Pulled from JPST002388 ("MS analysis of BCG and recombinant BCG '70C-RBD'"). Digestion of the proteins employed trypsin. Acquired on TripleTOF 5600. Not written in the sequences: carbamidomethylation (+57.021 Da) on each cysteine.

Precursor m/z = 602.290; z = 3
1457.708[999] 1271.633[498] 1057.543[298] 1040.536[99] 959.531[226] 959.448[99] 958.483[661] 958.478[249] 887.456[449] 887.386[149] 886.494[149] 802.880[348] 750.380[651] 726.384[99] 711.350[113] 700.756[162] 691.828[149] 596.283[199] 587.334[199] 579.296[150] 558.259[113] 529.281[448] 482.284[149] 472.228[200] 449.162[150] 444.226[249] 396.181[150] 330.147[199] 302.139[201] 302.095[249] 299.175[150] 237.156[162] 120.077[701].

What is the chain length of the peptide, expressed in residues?
Number of residues: 16.

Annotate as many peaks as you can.
302.095 int GED, 330.147 b3-H2O, 444.226 y7++, 449.162 int FGED, 529.281 y9++, 587.334 y5, 596.283 p-H2O+++, 750.380 y6, 802.880 y14++, 887.456 y7, 958.483 y8, 1040.536 y9-NH3, 1057.543 y9, 1271.633 y11, 1457.708 y13

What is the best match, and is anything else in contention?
{"EAFGEDVVAHYLNNAR": "very strong"}

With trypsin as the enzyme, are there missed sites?
None.